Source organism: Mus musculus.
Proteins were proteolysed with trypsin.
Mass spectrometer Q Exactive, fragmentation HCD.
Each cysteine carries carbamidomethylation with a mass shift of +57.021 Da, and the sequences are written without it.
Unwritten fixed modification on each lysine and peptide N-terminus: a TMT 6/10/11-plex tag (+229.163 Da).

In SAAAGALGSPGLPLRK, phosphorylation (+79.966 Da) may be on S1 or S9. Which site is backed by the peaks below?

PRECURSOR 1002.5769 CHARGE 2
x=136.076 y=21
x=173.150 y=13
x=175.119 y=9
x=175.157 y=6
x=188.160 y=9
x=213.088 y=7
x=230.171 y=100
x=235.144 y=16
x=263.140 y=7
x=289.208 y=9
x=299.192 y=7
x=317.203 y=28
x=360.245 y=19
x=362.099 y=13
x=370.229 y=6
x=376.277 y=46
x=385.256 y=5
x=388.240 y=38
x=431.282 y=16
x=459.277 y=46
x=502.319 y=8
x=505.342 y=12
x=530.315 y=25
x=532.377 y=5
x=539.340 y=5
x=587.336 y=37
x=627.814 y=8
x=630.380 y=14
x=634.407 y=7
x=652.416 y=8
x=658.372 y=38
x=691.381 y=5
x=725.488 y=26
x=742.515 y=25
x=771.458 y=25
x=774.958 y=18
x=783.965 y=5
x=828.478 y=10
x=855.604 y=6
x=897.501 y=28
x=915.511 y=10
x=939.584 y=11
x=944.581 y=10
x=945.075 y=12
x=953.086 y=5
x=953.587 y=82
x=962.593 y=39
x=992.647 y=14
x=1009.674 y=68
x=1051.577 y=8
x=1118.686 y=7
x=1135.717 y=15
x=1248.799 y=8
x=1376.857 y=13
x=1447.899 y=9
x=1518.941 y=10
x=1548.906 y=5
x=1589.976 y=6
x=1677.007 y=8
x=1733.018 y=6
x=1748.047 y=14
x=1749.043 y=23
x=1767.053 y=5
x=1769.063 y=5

Site assignment: S9 (SAAAGALGS(+79.97)PGLPLRK). The modification must be on S9, not on S1, to fit b2 at 388.240, b3 at 459.277 and b6 at 658.372.

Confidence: 0.99
Labelled peaks:
376.277,y1
532.377,y2
742.515,y4
855.604,y5
1009.674,y7
317.203,b1
388.240,b2
459.277,b3
530.315,b4
587.336,b5
658.372,b6
771.458,b7
828.478,b8
725.488,y4-NH3
992.647,y7-NH3
1135.717,y9-H3PO4
1248.799,y10-H3PO4
1376.857,y12-H3PO4
1447.899,y13-H3PO4
1518.941,y14-H3PO4
1589.976,y15-H3PO4
370.229,b2-H2O
897.501,b9-H3PO4
1051.577,b11-H3PO4
289.208,a1
360.245,a2
431.282,a3
502.319,a4
630.380,a6
953.587,parent-H3PO4^2
634.407,internal PGLPLR
230.171,whole tag